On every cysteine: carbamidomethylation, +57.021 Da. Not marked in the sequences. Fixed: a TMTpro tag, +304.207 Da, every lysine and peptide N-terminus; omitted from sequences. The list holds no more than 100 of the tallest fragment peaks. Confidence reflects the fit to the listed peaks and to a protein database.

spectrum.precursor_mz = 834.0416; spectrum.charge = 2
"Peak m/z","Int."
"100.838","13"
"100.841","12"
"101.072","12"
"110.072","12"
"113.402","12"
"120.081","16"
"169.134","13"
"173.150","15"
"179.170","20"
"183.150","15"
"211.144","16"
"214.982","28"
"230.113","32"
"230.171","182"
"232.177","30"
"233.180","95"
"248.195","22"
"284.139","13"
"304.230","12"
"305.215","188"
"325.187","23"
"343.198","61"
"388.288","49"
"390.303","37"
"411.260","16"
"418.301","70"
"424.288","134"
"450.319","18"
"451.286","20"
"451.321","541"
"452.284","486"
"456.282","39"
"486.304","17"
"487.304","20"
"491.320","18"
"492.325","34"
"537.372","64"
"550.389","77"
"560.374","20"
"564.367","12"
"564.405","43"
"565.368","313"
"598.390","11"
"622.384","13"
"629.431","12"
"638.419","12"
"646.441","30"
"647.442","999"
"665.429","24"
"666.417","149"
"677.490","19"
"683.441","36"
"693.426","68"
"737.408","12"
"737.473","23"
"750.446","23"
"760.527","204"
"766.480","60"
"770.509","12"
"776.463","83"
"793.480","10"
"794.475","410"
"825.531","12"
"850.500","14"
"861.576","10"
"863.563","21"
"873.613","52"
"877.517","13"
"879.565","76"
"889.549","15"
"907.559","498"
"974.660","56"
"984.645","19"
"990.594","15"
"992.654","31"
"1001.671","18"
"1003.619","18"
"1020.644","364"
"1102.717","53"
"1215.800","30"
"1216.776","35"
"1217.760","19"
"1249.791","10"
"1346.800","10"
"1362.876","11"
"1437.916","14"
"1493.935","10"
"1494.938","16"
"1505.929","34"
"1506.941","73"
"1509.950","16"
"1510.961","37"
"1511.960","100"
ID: FITQLLPVK
Reliability: very high
Other possibilities: -
Formula: C68[13C]14H137N13[15N]4O18 | Bonds covered: 8 of 8 | Taxon: Homo sapiens | Termini: one end was not made by the enzyme | Residues the ladder does not order: none
Peaks accounted for:
| m/z | ion |
|---|---|
| 451.321 | y1 |
| 550.389 | y2 |
| 647.442 | y3 |
| 760.527 | y4 |
| 873.613 | y5 |
| 1001.671 | y6 |
| 1102.717 | y7 |
| 1215.800 | y8 |
| 452.284 | b1 |
| 565.368 | b2 |
| 666.417 | b3 |
| 794.475 | b4 |
| 907.559 | b5 |
| 1020.644 | b6 |
| 1216.776 | b8 |
| 629.431 | y3-H2O |
| 984.645 | y6-NH3 |
| 776.463 | b4-H2O |
| 889.549 | b5-H2O |
| 1003.619 | b6-NH3 |
| 424.288 | a1 |
| 537.372 | a2 |
| 638.419 | a3 |
| 766.480 | a4 |
| 879.565 | a5 |
| 992.654 | a6 |
| 825.531 | precursor-NH3²⁺ |
| 183.150 | internal LP-CO |
| 211.144 | internal LP |
| 230.113 | internal TQ |
| 325.187 | internal ITQ-H2O |
| 343.198 | internal ITQ |
| 456.282 | internal ITQL |
| 101.072 | imm. Q |
| 120.081 | imm. F |
| 305.215 | tag ion |

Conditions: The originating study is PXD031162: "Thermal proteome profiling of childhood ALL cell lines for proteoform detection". The analysed material came from Homo sapiens. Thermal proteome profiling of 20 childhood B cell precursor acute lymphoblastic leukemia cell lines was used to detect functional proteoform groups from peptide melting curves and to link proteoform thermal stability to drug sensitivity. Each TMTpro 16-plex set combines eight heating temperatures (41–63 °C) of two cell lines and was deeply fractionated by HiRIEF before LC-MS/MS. The sample: material: cells; health: childhood B cell precursor acute lymphoblastic leukemia; extract: soluble protein after heat treatment; fraction: 56. The protease used was trypsin. Instrument: Q Exactive HF, HCD.